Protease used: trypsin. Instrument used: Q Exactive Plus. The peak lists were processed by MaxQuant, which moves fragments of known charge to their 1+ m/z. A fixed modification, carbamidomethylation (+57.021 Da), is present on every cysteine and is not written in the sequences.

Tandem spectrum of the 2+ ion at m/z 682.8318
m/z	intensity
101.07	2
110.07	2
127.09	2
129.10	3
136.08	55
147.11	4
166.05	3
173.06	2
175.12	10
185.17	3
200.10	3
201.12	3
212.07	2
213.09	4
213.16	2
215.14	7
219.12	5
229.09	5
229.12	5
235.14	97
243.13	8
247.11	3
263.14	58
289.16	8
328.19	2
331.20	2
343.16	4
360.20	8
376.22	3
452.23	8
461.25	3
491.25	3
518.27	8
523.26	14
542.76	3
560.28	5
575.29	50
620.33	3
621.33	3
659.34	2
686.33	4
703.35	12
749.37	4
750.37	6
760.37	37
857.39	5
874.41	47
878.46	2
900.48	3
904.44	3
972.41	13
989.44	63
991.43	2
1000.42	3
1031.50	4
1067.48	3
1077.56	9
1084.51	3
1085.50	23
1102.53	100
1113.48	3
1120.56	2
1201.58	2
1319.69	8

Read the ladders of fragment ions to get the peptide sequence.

In neutral form, the 2+ precursor at m/z 682.8318 has a mass of 1363.649 Da.

The y-ion series, read from the C-terminus, with a start of 19.018 (water plus a proton):
y1 175.12: +156.10 = R
y3 360.20: +185.08 = possibly A + N, or G + Q
y4 461.25: +101.05 = T
y5 518.27: +57.02 = G
y6 575.29: +57.02 = G
y7 703.35: +128.06 = Q
y8 760.37: +57.02 = G
y9 874.41: +114.04 = N
y10 989.44: +115.03 = D
y11 1102.53: +113.09 = L/I
What is left from the last y ion to MH+: 262.13 = possibly V + Y

b series (read from the N-terminus; start 1.007, a proton):
b2 263.14: +262.13 = possibly V + Y
b3 376.22: +113.08 = L/I
b4 491.25: +115.03 = D

The steps fix <gap 262.13>LDNGQGGT<gap 185.08>R, where a mass stands for residues that they leave open. I and L are not distinguished.

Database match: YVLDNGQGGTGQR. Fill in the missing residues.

Gap 262.13 -> YV (262.132)
Gap 185.08 -> GQ (185.080)
The whole peptide comes to 1363.648 Da, against 1363.649 measured.

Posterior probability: 99%
Labelled peaks: 175.12 [y1], 360.20 [y3], 461.25 [y4], 518.27 [y5], 575.29 [y6], 703.35 [y7], 760.37 [y8], 874.41 [y9], 989.44 [y10], 1102.53 [y11], 263.14 [b2], 376.22 [b3], 491.25 [b4], 686.33 [y7-NH3], 857.39 [y9-NH3], 972.41 [y10-NH3], 1084.51 [y11-H2O], 1085.50 [y11-NH3], 542.76 [y11-H2O++], 235.14 [a2], 185.17 [internal VL-CO], 201.12 [internal LD-CO], 213.16 [internal VL], 229.12 [internal LD], 328.19 [internal VLD], 343.16 [internal LDN], 101.07 [Q immonium], 136.08 [Y immonium]